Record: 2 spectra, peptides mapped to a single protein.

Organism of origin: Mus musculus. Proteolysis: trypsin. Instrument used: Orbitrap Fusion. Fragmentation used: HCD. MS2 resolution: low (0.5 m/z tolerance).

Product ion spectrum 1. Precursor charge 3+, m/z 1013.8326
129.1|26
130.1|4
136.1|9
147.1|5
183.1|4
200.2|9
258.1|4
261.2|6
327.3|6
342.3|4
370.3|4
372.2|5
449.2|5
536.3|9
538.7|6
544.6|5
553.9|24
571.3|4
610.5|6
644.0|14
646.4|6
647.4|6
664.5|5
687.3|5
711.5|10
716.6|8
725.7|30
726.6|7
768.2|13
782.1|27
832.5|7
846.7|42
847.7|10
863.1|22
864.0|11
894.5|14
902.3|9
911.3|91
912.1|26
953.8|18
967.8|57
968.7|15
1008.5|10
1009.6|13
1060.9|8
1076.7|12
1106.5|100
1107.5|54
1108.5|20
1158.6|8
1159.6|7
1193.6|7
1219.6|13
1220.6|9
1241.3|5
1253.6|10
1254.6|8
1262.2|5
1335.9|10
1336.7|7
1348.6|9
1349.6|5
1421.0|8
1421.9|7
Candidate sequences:
#1 AKGLFEQRVEQYLEELPDTEQSGMNK [99%]
What each peak is: 129.1 b3(2+) or y1-18 | 136.1 immonium Y | 147.1 y1 | 183.1 b2-17 | 200.2 b2 | 261.2 y2 | 342.3 a4 | 370.3 b4 | 449.2 y4 | 536.3 y5 | 553.9 y10(2+) | 610.5 y11(2+) | 644.0 b11(2+) | 664.5 y6 | 725.7 b12(2+) | 782.1 b13(2+) | 846.7 b14(2+) | 894.5 y8 | 911.3 b15(2+) | 967.8 b16(2+) | 1009.6 y9 | 1106.5 y10 | 1107.5 y10 isotope | 1158.6 b10 | 1159.6 b10 isotope | 1219.6 y11 | 1220.6 y11 isotope | 1262.2 y21(2+) | 1335.9 y22(2+) | 1348.6 y12 | 1349.6 y12 isotope | 1421.0 y24(2+)

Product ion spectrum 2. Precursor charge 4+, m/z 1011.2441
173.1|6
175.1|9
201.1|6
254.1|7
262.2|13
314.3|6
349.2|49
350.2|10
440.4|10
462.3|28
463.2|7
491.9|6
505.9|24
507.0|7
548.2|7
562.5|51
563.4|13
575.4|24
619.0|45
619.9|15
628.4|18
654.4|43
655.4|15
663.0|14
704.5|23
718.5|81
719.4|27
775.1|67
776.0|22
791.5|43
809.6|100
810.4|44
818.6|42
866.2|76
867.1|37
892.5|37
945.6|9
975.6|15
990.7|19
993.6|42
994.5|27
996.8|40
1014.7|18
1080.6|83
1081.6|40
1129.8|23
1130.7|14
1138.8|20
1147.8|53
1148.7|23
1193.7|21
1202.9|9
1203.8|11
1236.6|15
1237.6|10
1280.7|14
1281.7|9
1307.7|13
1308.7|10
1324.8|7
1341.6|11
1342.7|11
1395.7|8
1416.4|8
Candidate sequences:
#1 RHSHDDMMLLAQLSLPSSPSSLNEDSLSTTSELLSSR [99%]
What each peak is: 175.1 y1 | 262.2 y2 | 349.2 y3 | 350.2 y3 isotope | 440.4 b7(2+) | 462.3 y4 | 463.2 y4 isotope | 505.9 b8(2+) | 562.5 b9(2+) | 575.4 y5 | 619.0 b10(2+) | 654.4 b11(2+) | 704.5 y6 | 718.5 b12(2+) | 775.1 b13(2+) | 791.5 y7 | 818.6 b14(2+) | 892.5 y8 | 975.6 y9-18 | 993.6 y9 | 994.5 y9 isotope | 1080.6 y10 | 1081.6 y10 isotope | 1147.8 y22(2+) | 1193.7 y11 | 1202.9 b22(2+) | 1236.6 b10 | 1237.6 b10 isotope | 1280.7 y12 | 1281.7 y12 isotope | 1307.7 b11 | 1308.7 b11 isotope | 1395.7 y13 | 1416.4 b26-18(2+)

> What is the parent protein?
DENN domain-containing protein 2B (Dennd2b, Q924W7).

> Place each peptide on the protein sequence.
RHSHDDMMLLAQLSLPSSPSSLNEDSLSTTSELLSSR (569-605), AKGLFEQRVEQYLEELPDTEQSGMNK (1093-1118).

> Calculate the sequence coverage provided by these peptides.
The covered part amounts to 63 of 1134 residues (6%).